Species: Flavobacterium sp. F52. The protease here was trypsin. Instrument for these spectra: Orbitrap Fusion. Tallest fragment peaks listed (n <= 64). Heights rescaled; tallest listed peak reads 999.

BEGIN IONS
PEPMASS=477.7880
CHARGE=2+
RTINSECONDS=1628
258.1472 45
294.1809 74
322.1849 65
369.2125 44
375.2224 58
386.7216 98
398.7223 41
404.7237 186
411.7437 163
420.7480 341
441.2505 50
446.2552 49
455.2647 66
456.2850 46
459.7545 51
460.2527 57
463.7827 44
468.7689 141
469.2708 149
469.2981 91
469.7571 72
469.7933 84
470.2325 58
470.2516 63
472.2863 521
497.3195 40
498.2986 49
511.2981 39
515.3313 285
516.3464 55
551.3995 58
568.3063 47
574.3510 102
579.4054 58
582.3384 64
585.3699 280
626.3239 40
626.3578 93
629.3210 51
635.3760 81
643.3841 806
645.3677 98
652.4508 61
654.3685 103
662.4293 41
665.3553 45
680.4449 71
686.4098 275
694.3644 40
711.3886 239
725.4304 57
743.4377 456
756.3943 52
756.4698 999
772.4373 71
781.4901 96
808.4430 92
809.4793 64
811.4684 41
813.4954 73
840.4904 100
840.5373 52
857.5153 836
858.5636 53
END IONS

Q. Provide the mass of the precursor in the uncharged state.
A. Subtract 1.00728 from the m/z and multiply the result by 2: 953.561 Da.

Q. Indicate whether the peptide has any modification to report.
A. No reportable modification.

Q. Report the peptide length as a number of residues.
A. 8 residues long.

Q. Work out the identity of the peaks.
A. 515.33 (y4), 643.38 (y5 +Q), 756.47 (y6 +I), 857.52 (y7 +T), 568.31 (b5), 497.32 (y4-18), 498.30 (y4-17), 626.36 (y5-17), 840.49 (y7-17), 420.75 (y7-17^2), 294.18 (b3-18), 469.27 (prec-17^2)

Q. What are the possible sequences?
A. PTIQQLVR
Certainty: almost certain

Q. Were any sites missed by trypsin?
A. None were missed.

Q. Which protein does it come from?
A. Small ribosomal subunit protein uS12 (rpsL, A0A120HKL2, Flavobacterium columnare), residues 2 to 9 (not unique: other genes encoding it, 1).

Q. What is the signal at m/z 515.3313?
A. Ion y4 is the peak at m/z 515.3313: the last 4 residues (QLVR), charge 1+.

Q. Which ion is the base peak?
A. m/z 756.4698 is y6: the last 6 residues (IQQLVR), charge 1+.